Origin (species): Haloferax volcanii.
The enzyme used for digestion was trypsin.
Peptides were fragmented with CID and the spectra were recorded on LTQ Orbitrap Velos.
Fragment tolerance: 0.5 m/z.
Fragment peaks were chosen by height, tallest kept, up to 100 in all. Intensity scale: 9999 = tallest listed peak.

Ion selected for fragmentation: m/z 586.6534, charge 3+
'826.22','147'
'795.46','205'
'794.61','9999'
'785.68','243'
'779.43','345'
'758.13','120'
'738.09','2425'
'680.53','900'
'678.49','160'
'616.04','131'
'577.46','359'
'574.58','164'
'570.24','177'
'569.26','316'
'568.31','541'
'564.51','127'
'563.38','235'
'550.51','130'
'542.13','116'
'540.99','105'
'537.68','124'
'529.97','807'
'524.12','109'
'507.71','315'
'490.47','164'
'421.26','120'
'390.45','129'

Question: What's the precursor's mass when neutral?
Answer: 1756.938 Da, i.e. (m/z − 1.00728) × 3.

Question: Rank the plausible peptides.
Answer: AVLDERPVVTDITMAK
Reliability: firm

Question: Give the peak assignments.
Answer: 563.38 y5, 779.43 y7, 680.53 y12++, 738.09 y13++, 794.61 y14++, 785.68 y14-H2O++